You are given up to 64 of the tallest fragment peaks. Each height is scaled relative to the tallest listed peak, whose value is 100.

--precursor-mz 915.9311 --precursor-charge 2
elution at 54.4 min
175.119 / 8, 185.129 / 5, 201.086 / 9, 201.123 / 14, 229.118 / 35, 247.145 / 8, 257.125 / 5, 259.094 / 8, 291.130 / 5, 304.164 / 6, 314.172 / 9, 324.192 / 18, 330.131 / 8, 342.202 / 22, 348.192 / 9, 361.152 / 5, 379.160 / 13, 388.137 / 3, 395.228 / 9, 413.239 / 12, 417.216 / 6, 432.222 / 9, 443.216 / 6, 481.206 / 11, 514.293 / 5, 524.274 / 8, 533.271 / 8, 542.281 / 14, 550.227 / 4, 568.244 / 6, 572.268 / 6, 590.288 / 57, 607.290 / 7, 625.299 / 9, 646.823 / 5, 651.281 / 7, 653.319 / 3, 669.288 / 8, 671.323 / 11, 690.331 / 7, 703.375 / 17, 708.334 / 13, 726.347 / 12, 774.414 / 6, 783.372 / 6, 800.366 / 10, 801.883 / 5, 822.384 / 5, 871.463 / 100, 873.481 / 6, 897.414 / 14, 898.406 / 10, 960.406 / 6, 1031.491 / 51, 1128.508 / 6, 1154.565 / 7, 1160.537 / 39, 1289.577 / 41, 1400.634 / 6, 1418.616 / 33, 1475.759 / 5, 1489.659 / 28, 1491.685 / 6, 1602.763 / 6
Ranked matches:
#1 EVLAEEEC[Carbamidomethyl]PALGTQER | 0.99
Elemental formula: C75H123N21O30S; Monoisotopic mass: 1829.8465 Da; Matched intensity: 76%; Bonds covered: 14 of 15; Protein match: Zinc finger protein 316 (ZNF316, A6NFI3); Residues: 88-103; Species: Homo sapiens; Neutral mass: 1829.848 Da
Peak labels:
- 871.463: y8
- 590.288: y5
- 1031.491: y9
- 1289.577: y11
- 1160.537: y10
- 229.118: b2
- 1418.616: y12
- 1489.659: y13
- 342.202: b3
- 324.192: b3-H2O
- 703.375: y6
- 201.123: a2
- 542.281: b5
- 413.239: b4
- 671.323: b6
- 800.366: b7
- 201.086: AE internal
- 314.172: LAE internal
- 395.228: b4-H2O
- 432.222: y3
- 330.131: AEE internal
- 259.094: EE internal
- 175.119: y1
- 524.274: b5-H2O
- 533.271: y4
- 774.414: y7
- 443.216: LAEE internal
- 1400.634: y12-H2O
- 960.406: b8
- 304.164: y2
- 1128.508: b10
- 1602.763: y14
- 801.883: y14²⁺
- 185.129: LA internal
- 388.137: EEE internal
- 653.319: b6-H2O

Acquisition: The sample was prepared from Homo sapiens. Recorded for this sample: strain: U2OS; treatment: untreated; time: 0 h; extract: His10-SUMO-2 conjugate purification (denaturing). Digestion: trypsin. Frag. method: HCD.